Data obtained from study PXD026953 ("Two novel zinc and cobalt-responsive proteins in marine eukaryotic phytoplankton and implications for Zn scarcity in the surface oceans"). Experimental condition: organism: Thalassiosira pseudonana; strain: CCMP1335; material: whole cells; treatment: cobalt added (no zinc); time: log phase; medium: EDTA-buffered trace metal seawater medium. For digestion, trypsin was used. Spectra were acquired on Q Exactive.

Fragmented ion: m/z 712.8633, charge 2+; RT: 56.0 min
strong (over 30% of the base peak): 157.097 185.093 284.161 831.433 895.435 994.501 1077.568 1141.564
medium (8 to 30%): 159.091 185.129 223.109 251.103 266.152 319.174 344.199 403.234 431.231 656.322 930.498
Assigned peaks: 157.10 a2 | 185.09 b2 | 266.15 b3-H2O | 284.16 b3 | 319.17 y3 | 344.20 int PVF | 403.23 a4 | 431.23 b4 | 831.43 y8-CH4SO | 895.44 y8 | 930.50 y9-CH4SO | 994.50 y9 | 1077.57 y10-CH4SO | 1141.56 y10
Shortlist:
#1 SPVFVTTM[Oxidation]QVGSR	highly likely
Modified residues: oxidation on M8
Chemical formula: C61H101N17O20S
Calculated monoisotopic mass: 1423.7130 Da
Precursor mass error: -0.6 ppm
Share of listed intensity explained: 90%
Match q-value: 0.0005
Protein: very-long-chain (3R)-3-hydroxyacyl-CoA dehydratase (THAPS_6781, B5YMG6)
Measured neutral mass: 1423.712 Da
Residues the ladder does not order: S1-P2, T6-V10, G11-R13